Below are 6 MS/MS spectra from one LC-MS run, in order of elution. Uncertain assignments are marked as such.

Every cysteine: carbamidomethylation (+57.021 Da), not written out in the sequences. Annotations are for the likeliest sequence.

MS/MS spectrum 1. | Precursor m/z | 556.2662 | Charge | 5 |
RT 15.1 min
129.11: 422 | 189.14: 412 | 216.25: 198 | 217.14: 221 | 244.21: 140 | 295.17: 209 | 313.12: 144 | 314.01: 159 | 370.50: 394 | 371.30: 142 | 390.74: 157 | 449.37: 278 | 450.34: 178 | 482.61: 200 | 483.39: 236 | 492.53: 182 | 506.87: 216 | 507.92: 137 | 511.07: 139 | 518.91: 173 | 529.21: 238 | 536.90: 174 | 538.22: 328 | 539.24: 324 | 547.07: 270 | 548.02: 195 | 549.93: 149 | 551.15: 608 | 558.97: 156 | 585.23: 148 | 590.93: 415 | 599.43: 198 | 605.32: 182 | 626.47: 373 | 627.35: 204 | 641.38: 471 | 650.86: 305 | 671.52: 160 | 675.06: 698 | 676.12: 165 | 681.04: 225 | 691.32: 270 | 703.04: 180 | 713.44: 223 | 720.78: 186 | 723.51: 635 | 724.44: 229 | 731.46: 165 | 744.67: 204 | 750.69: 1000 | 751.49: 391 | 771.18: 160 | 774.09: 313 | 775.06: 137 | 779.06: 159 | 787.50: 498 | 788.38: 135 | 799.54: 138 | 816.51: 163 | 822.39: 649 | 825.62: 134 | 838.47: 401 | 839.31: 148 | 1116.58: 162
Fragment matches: 449.37 (y7++), 506.87 (y8++), 590.93 (y10++), 675.06 (y12++), 723.51 (y13++), 774.09 (y14++), 838.47 (y15++), 605.32 (y16+++), 650.86 (y17+++), 750.69 (y20+++), 822.39 (y22+++), 216.25 (b2), 313.12 (b3), 529.21 (b5), 713.44 (b7), 483.39 (b9++), 799.54 (b15++), 295.17 (b3-H2O), 626.47 (b6 or y11++)
Suggested sequence: SQPSQ[Deamidated]PSDHHETPPAAPDRNPQNIR 45% / SQ[Deamidated]PSQPSDHHETPPAAPDRNPQNIR 35% / SQPSQPSDHHETPPAAPDRNPQNIR as its M+1 isotope 15%
Source protein: Neural cell adhesion molecule L1-like protein (CHL1, O00533) | Location: 695-719 | Protein's organism: Homo sapiens

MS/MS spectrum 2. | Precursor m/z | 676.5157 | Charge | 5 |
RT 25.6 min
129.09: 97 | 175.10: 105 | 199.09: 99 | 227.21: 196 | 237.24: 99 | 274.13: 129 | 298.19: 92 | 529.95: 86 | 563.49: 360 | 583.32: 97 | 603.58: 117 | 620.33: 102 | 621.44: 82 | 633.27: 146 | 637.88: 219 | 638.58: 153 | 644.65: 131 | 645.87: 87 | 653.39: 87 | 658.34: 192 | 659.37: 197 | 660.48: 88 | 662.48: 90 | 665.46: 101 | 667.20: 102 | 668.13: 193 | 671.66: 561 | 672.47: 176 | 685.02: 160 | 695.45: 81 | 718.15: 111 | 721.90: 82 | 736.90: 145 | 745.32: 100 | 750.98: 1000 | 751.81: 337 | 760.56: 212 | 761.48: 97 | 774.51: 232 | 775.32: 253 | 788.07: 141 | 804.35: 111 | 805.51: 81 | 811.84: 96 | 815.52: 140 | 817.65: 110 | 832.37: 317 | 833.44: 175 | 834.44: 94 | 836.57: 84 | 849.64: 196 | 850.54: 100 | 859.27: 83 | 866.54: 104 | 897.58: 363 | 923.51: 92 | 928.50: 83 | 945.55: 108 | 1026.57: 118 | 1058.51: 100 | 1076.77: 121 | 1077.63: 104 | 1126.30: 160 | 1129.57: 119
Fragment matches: 175.10 (y1), 665.46 (y5), 849.64 (y7), 662.48 (y10++), 603.58 (y14+++), 1026.57 (y16++), 685.02 (y16+++), 750.98 (y18+++), 817.65 (y20+++), 832.37 (b7), 1058.51 (b9), 529.95 (b9++), 1129.57 (b10), 721.90 (b13++), 866.54 (b15++), 760.56 (y12++ or y6-H2O), 833.44 (b7 isotope), 850.54 (y7 isotope)
Suggested sequence: N[Deamidated]LREGTCPEAPTDECKPVKWCALSHHER 90%
Matched intensity: 32% | Source protein: Serotransferrin (TF, P02787) | Location: 344-371 | Protein's organism: Homo sapiens

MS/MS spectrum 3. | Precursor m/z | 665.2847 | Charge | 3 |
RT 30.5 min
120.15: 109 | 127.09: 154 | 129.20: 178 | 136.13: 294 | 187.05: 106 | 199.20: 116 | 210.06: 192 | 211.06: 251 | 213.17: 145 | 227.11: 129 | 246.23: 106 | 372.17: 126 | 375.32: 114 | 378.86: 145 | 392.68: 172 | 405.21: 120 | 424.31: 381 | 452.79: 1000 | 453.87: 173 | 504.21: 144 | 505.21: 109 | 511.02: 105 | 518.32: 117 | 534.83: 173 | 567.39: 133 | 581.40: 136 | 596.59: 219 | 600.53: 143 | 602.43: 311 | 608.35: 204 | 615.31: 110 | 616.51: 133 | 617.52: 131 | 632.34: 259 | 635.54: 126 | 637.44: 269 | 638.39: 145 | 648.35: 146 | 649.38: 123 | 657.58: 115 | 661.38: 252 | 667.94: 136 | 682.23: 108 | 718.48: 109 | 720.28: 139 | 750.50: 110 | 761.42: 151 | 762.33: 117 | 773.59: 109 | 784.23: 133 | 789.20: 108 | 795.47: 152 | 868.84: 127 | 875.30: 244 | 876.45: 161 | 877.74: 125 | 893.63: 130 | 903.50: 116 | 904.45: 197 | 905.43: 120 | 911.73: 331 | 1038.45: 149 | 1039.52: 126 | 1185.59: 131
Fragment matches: 246.23 (y2), 375.32 (y3), 504.21 (y4), 632.34 (y5), 761.42 (y6), 875.30 (y7), 1038.45 (y8), 1185.59 (y9), 718.48 (y11++), 911.73 (y14++), 405.21 (b7++), 615.31 (y5-NH3), 608.35 (b10-H2O++ or y14+++), 120.15 (immonium F), 136.13 (immonium Y), 876.45 (y7 isotope)
Suggested sequence: GDPECHLFYNEQQ[Deamidated]EAR 95%
Matched intensity: 25% | Source protein: Insulin-like growth factor-binding protein 2 (IGFBP2, P18065) | Location: 302-317 | Protein's organism: Homo sapiens

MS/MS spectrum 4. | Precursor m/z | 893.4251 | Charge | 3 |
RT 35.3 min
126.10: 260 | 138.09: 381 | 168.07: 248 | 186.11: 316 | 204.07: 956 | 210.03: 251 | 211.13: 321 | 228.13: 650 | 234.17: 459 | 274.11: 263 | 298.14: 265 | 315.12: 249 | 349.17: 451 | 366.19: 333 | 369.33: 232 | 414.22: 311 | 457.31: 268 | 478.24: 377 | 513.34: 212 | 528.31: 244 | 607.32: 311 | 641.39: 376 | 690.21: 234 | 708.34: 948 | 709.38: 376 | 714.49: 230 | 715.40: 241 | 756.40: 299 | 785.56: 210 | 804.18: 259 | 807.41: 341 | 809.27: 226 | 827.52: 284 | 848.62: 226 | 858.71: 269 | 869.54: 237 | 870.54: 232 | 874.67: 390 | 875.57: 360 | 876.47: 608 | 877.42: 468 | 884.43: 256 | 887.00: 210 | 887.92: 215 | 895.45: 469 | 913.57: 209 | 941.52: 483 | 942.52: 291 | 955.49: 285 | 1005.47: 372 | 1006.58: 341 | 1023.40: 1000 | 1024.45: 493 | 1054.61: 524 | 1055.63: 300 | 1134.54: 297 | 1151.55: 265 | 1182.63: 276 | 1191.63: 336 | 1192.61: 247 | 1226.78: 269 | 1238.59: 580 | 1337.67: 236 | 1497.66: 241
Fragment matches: 234.17 (y2), 349.17 (y3), 478.24 (y4), 607.32 (y5), 708.34 (y6), 807.41 (y7), 1023.40 (y9), 1151.55 (y10), 1238.59 (y11), 869.54 (y16++), 228.13 (b2), 414.22 (b3), 641.39 (b5), 756.40 (b6), 941.52 (b8), 1054.61 (b9), 1182.63 (b10), 1134.54 (y10-NH3), 211.13 (b2-NH3), 913.57 (a8), 709.38 (y6 isotope), 942.52 (b8 isotope), 1024.45 (y9 isotope), 1055.63 (b9 isotope)
Suggested sequence: VQWKVDNALQSGNSQESVTEQ[Deamidated]DSK 99%
Matched intensity: 45%

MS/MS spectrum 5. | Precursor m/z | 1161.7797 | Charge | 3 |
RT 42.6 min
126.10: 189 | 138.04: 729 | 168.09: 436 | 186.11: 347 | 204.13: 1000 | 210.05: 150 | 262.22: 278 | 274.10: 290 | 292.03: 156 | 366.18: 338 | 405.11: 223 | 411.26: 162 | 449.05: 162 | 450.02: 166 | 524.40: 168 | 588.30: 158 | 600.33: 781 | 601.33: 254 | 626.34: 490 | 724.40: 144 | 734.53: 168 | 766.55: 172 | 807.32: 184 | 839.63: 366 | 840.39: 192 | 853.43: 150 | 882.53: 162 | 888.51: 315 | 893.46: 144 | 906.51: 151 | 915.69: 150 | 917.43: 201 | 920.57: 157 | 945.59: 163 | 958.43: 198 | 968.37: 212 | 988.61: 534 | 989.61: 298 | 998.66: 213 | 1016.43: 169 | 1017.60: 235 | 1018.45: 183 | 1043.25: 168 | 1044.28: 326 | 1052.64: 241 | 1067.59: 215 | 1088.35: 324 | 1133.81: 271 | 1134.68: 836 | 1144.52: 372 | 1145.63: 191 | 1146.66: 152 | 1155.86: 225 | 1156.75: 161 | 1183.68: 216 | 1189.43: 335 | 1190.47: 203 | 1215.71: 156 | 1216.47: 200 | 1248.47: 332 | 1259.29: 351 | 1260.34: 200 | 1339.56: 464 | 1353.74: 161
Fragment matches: 600.33 (y5), 888.51 (y7), 1017.60 (y8), 1088.35 (y9), 734.53 (y12++), 988.61 (y16++), 1134.68 (y18++), 1259.29 (y20++), 1339.56 (y21++), 893.46 (y21+++), 449.05 (b3), 1216.47 (b9), 958.43 (b14++), 1189.43 (y10 or b18-H2O++), 1155.86 (parent-H2O+++), 601.33 (y5 isotope), 1018.45 (y8 isotope)
Suggested sequence: CQCDELCSYYQ[Deamidated]SCCTDYTAECKPQVTR 50% / CQ[Deamidated]CDELCSYYQSCCTDYTAECKPQVTR 10% / CQCDELCSYYQSCCTDYTAECKPQ[Deamidated]VTR 5% / something unlisted 35%
The peaks do not settle the modification site.

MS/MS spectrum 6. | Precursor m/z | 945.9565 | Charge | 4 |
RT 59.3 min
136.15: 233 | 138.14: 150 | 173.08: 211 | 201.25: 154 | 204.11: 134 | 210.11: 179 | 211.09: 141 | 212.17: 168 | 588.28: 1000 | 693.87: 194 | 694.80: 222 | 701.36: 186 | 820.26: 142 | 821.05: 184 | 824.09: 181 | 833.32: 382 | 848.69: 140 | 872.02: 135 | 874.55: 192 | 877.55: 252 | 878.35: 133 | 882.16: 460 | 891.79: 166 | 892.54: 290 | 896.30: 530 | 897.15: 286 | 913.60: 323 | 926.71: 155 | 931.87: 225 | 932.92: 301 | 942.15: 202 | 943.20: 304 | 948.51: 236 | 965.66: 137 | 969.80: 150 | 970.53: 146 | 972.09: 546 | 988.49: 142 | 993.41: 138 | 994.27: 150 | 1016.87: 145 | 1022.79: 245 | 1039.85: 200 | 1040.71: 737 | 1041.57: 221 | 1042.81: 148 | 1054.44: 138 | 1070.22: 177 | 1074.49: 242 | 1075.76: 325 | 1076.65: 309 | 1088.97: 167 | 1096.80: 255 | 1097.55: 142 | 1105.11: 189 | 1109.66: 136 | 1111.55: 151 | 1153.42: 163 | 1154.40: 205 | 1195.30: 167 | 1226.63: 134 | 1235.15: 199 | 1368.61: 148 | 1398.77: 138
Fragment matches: 1075.76 (y10), 1398.77 (y12), 972.09 (y17++), 1040.71 (y18++), 1235.15 (y21++), 824.09 (y21+++), 1368.61 (y24++), 1022.79 (y28+++), 1105.11 (y30+++), 201.25 (b2), 948.51 (b19++), 1054.44 (b21++), 173.08 (a2), 874.55 (b9 or y23-H2O+++), 970.53 (y9-H2O or b10-H2O), 988.49 (y9 or b10), 136.15 (immonium Y)
Suggested sequence: SLGPNSCSANGPGLYLIHGPNLYCYSDVEKLN[Deamidated]AAK 35% / SLGPNSCSANGPGLYLIHGPN[Deamidated]LYCYSDVEKLNAAK 20% / something unlisted 45%
The peaks do not settle the modification site.

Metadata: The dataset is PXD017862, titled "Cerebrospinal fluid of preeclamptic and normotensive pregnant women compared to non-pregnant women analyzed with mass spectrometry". The sample analysed here came from Homo sapiens. The digestion used trypsin. Measured on Orbitrap Fusion Lumos (HCD). The fragment scans are low resolution (about ±0.5 m/z).